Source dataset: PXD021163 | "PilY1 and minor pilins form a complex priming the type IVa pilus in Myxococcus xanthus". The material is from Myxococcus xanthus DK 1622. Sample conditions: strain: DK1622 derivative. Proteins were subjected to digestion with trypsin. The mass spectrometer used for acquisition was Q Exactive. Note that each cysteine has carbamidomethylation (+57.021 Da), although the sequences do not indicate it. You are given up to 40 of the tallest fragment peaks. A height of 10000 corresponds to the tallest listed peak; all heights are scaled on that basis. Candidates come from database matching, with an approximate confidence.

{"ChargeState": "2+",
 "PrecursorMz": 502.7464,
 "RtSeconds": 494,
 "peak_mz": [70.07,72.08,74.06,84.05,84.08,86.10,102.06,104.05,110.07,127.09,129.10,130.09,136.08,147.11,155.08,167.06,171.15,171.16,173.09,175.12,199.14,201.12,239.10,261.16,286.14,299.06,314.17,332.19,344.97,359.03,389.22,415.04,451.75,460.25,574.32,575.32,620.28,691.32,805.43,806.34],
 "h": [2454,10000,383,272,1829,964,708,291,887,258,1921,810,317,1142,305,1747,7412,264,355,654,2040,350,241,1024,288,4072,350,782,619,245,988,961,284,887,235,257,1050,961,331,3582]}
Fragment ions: immonium V at 72.08; immonium K-NH3 at 84.08; y1-H2O at 129.10; y1-NH3 at 130.09; y1 at 147.11; a2 at 171.15; b2 at 199.14; y3 at 261.16; VDA internal at 286.14; b3 at 314.17; y4 at 332.19; y5 at 389.22; y6 at 460.25; y7 at 620.28; y8 at 691.32; y9 at 806.34
Putative peptide: VVDACAGAGGK
Reliability: 99%
Mods: only the fixed ones; Calculated mass: 1003.4757 Da; Source protein: Methyltransferase, RsmB/NOP family (MXAN_2578, Q1D976); Protein positions: 276-286; Organism: Myxococcus xanthus; Measured neutral mass: 1003.478 Da; Order not shown by the fragments: none